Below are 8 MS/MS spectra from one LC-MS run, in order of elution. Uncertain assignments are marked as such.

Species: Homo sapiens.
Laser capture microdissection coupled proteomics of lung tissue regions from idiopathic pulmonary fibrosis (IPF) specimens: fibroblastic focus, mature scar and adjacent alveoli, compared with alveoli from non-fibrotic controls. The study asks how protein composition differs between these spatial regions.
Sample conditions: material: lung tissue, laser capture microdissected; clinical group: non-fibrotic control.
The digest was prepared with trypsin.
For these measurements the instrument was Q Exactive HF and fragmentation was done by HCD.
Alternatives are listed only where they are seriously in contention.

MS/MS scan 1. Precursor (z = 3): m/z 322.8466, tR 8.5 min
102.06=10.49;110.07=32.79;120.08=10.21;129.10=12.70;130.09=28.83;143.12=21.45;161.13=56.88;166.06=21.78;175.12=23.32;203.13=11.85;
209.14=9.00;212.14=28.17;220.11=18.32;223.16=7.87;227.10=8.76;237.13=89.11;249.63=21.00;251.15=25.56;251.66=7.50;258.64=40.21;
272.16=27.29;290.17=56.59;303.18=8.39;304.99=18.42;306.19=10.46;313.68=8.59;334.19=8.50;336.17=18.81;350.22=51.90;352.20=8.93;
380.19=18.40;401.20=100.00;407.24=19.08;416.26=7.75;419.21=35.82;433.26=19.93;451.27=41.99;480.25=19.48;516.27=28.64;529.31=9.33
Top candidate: VHLTPEEK(me)
Posterior probability: 55%
Alternatives: VHLTPEE(me)K (confidence 35%)
Annotation for the leading candidate: y1+ (161.13), y2+ (290.17), y3+ (419.21), y4+ (516.27), y4++ (258.64), b2+ (237.13), b3+ (350.22), b4+ (451.27), y1-H2O+ (143.12), y2-H2O+ (272.16), y3-H2O+ (401.20), y4-H2O++ (249.63), b4-H2O+ (433.26), a2+ (209.14), int HL-CO (223.16), int PE (227.10), int HL (251.15), int HLT-H2O (334.19), int HLT (352.20), Imm-E (102.06), Imm-H (110.07)

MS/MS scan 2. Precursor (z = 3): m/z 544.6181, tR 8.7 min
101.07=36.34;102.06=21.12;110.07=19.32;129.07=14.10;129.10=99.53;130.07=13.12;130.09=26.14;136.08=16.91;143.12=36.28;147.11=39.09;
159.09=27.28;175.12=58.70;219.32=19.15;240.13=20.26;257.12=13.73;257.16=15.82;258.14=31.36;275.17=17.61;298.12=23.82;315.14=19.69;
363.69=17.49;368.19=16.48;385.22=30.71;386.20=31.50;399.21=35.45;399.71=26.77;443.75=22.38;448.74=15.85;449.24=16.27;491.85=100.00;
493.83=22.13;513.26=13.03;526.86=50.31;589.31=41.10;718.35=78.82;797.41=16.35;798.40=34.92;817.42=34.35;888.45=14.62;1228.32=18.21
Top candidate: QKK(me)ESEAVEWQQK
Posterior probability: 60%
Alternatives: QKKE(me)SEAVEWQQK (confidence 10%); QKKESE(me)AVEWQQK (confidence 10%); QK(me)KESEAVEWQQK (confidence 5%)
Annotation for the leading candidate: y1+ (147.11), y2+ (275.17), y4+ (589.31), y5+ (718.35), y6+ (817.42), b2+ (257.16), y1-H2O+ (129.10), y1-NH3+ (130.09), y2-NH3+ (258.14), y3-H2O+ (385.22), y3-NH3+ (386.20), b2-NH3+ (240.13), b6-H2O++ (363.69), b7-H2O+ (797.41), b7-NH3+ (798.40), b7-H2O++ (399.21), b7-NH3++ (399.71), b8-H2O++ (448.74), b9-H2O++ (513.26), a1+ (101.07), int QQ (257.12), int WQ (315.14), Imm-E (102.06), Imm-W (159.09), b8-H2O++ isotope (449.24)

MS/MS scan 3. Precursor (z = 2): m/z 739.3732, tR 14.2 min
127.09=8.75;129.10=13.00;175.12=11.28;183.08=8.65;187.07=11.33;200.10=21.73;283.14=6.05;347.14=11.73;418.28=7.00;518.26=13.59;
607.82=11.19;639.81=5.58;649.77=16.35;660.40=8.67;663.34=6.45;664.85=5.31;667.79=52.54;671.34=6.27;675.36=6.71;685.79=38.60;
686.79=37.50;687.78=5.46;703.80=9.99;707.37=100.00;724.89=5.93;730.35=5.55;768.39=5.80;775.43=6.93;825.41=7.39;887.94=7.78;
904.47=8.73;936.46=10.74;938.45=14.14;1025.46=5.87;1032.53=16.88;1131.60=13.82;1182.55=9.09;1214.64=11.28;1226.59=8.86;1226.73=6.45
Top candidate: AQM(ox)VQEDLEK(me)TR
Posterior probability: 85%
Alternatives: something else (confidence 15%)
Annotation: y1+ (175.12), y3+ (418.28), y5+ (660.40), y6+ (775.43), y7+ (904.47), y8+ (1032.53), y9+ (1131.60), y10++ (639.81), b2+ (200.10), b3+ (347.14), y10-CH4SO+ (1214.64), y10-CH4SO++ (607.82), b2-NH3+ (183.08), b3-CH4SO+ (283.14), p-CH4SO++ (707.37)

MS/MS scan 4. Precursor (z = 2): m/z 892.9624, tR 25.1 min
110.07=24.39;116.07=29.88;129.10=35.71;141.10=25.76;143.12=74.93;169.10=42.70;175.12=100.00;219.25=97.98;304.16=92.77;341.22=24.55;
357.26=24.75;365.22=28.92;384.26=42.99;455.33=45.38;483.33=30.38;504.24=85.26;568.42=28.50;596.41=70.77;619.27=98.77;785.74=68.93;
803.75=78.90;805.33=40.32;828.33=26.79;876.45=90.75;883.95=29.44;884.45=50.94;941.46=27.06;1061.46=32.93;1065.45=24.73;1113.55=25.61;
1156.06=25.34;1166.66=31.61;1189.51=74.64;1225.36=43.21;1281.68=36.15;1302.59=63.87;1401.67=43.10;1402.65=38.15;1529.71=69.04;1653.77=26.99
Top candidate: K(me)IQVLQQQADDAEER
Posterior probability: 90%
Alternatives: none
Annotation: y1+ (175.12), y2+ (304.16), y4+ (504.24), y5+ (619.27), y7+ (805.33), y9+ (1061.46), y10+ (1189.51), y11+ (1302.59), y12+ (1401.67), y13+ (1529.71), b3+ (384.26), b4+ (483.33), b5+ (596.41), b10+ (1166.66), b11+ (1281.68), a4+ (455.33), a5+ (568.42), p-H2O++ (883.95), p-NH3++ (884.45), int IQV (341.22)

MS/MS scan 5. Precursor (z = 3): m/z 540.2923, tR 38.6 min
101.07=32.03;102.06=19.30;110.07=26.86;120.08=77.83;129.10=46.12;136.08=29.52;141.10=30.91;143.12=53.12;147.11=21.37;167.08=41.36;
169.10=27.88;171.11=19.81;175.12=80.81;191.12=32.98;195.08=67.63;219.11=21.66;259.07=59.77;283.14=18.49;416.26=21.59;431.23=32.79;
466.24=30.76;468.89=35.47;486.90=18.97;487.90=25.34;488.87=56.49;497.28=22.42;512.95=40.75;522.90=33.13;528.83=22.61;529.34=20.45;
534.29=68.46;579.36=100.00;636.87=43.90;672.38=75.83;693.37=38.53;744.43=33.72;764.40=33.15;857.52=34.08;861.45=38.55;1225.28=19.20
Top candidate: QM(ox)ADTGK(me)LNTLLQR
Posterior probability: 85%
Alternatives: something else (confidence 15%)
Annotation: y1+ (175.12), y3+ (416.26), y4+ (529.34), y6+ (744.43), y7+ (857.52), y9++ (528.83), y10++ (579.36), y11++ (636.87), y12++ (672.38), b2-NH3+ (259.07), b3-CH4SO+ (283.14), a1+ (101.07), p-H2O+++ (534.29)

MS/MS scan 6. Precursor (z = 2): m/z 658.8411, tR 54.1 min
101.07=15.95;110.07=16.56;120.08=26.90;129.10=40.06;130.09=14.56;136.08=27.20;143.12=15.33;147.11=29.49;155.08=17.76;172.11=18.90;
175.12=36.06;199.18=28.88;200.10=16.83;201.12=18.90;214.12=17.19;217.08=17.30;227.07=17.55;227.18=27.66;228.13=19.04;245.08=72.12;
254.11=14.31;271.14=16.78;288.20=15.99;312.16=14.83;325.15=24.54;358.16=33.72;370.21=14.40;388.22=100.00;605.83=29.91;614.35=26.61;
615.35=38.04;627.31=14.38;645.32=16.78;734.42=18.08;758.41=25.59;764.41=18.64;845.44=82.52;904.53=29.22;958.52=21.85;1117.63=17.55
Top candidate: EDLLSLQEPGSK at M+1
Posterior probability: 99%
Alternatives: none
Annotation: y1+ (147.11), y4+ (388.22), y6+ (645.32), y7+ (758.41), y8+ (845.44), y9+ (958.52), b2+ (245.08), b3+ (358.16), y1-H2O+ (129.10), y1-NH3+ (130.09), y4-H2O+ (370.21), y6-H2O+ (627.31), b2-H2O+ (227.07), a2+ (217.08), int PG (155.08), int LL-CO (199.18), int LS (201.12), int LL (227.18), Imm-Q (101.07)

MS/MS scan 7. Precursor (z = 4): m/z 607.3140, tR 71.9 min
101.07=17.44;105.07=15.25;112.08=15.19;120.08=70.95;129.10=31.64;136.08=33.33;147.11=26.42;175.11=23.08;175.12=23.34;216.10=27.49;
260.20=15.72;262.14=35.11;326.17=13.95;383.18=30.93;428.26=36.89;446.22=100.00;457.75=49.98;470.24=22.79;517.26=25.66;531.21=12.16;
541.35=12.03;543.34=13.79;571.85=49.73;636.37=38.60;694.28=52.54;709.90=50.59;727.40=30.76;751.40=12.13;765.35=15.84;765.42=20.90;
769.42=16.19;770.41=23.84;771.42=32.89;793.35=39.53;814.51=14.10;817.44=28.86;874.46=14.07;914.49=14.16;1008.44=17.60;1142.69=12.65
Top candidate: DSGRDYVSQFEGSALGK(me)QLNLK
Posterior probability: 35%
Alternatives: something else (confidence 65%)
Annotation: y1+ (147.11), y2+ (260.20), y7+ (814.51), y10++ (543.34), y11+ (1142.69), y11++ (571.85), y12++ (636.37), y13++ (709.90), y15++ (817.44), b5+ (531.21), b6+ (694.28), b7+ (793.35), b9+ (1008.44), y1-H2O+ (129.10), y14-NH3++ (765.42), a7+ (765.35), int SQ (216.10), Imm-Q (101.07), Imm-F (120.08), Imm-Y (136.08)

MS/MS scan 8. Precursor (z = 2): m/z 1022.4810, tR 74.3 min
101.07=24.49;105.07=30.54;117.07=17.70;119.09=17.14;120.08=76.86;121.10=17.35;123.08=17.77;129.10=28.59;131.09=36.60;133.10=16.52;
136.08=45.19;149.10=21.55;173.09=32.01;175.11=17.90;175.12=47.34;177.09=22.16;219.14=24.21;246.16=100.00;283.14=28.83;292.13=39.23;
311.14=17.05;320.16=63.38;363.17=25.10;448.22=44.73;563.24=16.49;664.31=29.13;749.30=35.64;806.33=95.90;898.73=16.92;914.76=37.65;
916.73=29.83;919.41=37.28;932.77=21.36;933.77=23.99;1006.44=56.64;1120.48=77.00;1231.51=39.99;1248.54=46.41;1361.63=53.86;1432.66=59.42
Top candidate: TAFYQALQNSLGGEDSDAR at M+1
Posterior probability: 99%
Alternatives: none
Annotation: y1+ (175.12), y2+ (246.16), y4+ (448.22), y5+ (563.24), y7+ (749.30), y8+ (806.33), y9+ (919.41), y10+ (1006.44), y11+ (1120.48), y12+ (1248.54), y13+ (1361.63), y14+ (1432.66), b2+ (173.09), b3+ (320.16), y12-NH3+ (1231.51), b6-H2O+ (664.31), int FY-CO (283.14), int YQ (292.13), int FY (311.14), int YQA (363.17), Imm-Q (101.07), Imm-F (120.08), Imm-Y (136.08)